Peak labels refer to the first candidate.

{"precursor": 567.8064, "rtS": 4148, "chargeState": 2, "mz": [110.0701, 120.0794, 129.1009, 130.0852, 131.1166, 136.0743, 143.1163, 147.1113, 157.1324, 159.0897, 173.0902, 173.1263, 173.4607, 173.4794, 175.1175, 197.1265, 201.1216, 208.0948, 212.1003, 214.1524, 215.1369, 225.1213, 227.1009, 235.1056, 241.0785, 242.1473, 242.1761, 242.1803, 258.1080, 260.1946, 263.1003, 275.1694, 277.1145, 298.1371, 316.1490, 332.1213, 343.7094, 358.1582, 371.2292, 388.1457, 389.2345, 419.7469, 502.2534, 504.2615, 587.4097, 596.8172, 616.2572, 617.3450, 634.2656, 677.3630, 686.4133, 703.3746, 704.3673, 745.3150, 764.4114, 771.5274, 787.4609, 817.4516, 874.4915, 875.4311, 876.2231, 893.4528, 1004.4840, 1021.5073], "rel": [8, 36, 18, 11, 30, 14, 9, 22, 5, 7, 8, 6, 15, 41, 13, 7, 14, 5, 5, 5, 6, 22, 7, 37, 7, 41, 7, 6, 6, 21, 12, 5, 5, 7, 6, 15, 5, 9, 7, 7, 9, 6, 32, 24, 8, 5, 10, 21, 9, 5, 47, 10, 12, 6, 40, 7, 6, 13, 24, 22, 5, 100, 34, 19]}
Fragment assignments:
147.1113	y1+
260.1946	y2+
389.2345	y3+
504.2615	y4+
617.3450	y5+
764.4114	y6+
893.4528	y7+
1021.5073	y8+
242.1473	b2+
129.1009	y1-H2O+
130.0852	y1-NH3+
371.2292	y3-H2O+
1004.4840	y8-NH3+
502.2534	y8-H2O++
225.1213	b2-NH3+
214.1524	a2+
258.1080	internal-QE
277.1145	internal-EF
358.1582	internal-LDE
120.0794	imm F
Proposed peptide: IQEFLDELK 99%
Chemical formula: C52H83N11O17 | Precursor mass error: +1.2 ppm | Measured neutral mass: 1133.598 Da

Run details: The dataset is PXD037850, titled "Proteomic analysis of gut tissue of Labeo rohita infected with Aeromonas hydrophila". This sample is of Labeo rohita origin. Conditions of this sample: material: intestine tissue; treatment: vehicle (PBS injection); time: 48 hours post infection. The peptides result from digestion with trypsin. The measurements used Orbitrap Fusion as the mass spectrometer and HCD for fragmentation.